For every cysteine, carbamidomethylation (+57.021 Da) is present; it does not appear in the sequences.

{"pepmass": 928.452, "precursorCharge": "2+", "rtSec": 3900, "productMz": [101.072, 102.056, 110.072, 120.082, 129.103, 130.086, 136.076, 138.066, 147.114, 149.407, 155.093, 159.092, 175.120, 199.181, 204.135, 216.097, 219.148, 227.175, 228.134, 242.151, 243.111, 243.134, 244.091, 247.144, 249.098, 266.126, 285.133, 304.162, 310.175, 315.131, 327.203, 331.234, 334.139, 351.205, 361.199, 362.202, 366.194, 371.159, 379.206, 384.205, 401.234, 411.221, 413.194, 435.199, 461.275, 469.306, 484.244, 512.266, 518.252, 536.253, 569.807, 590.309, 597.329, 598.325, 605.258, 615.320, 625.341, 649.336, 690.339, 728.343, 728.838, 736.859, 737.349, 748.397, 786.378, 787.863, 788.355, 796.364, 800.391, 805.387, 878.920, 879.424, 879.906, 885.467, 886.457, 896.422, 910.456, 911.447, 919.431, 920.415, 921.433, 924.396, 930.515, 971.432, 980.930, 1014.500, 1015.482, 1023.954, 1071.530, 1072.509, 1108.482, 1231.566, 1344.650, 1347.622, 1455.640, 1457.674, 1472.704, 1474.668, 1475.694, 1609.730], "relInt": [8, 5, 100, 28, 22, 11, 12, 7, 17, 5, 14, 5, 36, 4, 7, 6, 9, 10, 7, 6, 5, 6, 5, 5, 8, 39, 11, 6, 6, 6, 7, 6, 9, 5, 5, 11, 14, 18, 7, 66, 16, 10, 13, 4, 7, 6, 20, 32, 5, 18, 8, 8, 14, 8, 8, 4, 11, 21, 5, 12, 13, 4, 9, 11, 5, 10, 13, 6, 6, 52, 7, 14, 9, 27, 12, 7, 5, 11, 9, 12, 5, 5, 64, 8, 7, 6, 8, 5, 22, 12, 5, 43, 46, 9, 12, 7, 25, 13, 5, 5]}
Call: VFHQLCGEHVLTMER - 99%
PTMs: only the fixed ones
Formula: C80H126N24O23S2
Calculated monoisotopic mass: 1854.8869 Da
Intensity explained: 55%
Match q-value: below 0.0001
Organism: Candida albicans
Precursor neutral mass: 1854.889 Da
Stretches of unproven order: none
Assigned peaks: 110.072 (imm. H), 384.205 (b3), 805.387 (y13^2+), 1344.650 (y11), 1231.566 (y10), 266.126 (internal HQ), 175.120 (y1), 512.266 (b4), 120.082 (imm. F), 885.467 (y7), 1472.704 (y12), 1071.530 (y9), 649.336 (y5), 536.253 (y4), 879.424 (y14^2+ iso1), 366.194 (b3-18), 413.194 (b7-17^2+), 728.838 (y12-17^2+ iso1), 728.343 (y12-17^2+), 285.133 (internal FH), 625.341 (b5), 748.397 (y6), 219.148 (a2), 919.431 (precursor-18^2+), 971.432 (b8), 101.072 (imm. Q), 878.920 (y14^2+), 796.364 (y13-18^2+), 242.151 (internal QL), 304.162 (y2), 1014.500 (y8), 102.056 (imm. E), 1108.482 (b9), 247.144 (b2), 1609.730 (y13), 736.859 (y12^2+), 435.199 (y3)

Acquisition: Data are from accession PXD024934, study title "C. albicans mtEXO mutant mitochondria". The sample was sourced from Candida albicans. The peptides come from proteins digested with trypsin. Fragmentation: HCD; instrument: LTQ Orbitrap Elite.